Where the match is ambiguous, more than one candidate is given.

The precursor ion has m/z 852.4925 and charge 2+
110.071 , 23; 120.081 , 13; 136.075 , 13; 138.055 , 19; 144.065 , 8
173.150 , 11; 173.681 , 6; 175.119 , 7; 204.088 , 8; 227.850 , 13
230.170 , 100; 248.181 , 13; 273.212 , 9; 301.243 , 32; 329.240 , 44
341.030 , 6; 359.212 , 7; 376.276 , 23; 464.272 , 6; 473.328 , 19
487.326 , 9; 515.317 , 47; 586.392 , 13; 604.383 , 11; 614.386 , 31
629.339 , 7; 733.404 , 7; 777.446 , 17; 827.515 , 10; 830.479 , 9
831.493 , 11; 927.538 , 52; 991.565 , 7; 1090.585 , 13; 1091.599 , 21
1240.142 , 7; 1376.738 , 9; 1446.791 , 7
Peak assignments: y1 +K[+229.1629] 376.28, y2 +K[+100.0160] 604.38, y4 +PE 830.48, y5 +P 927.54, y5++ 464.27, y6 +Y 1090.59, b1 +[+229.1629]-V 329.24, b2 +W 515.32, b3 +V 614.39, b4 +Y 777.45, a1 301.24, a2 487.33, a3 586.39, Imm-Y 136.08, cleaved tag 230.17
Suggested sequence: [+229.1629]-VWVYPPEK[+100.0160]K[+229.1629]
Confidence: high
Modifications: a TMT 6/10/11-plex tag on the N-terminus, succinylation on K8 and a TMT 6/10/11-plex tag on K9
Formula: C77[13C]8H128N14[15N]2O20
Calculated mass: 1702.9700 Da
Error: +0.3 ppm
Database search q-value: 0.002
From protein: Hemopexin (HPX, P02790)
Precursor neutral mass: 1702.970 Da
Residues whose order the peaks leave open: P6-E7

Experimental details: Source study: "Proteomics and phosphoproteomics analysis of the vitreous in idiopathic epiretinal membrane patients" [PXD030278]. Taxon: Homo sapiens. Protease: trypsin. Acquisition details: instrument Orbitrap Exploris 480, fragmentation HCD.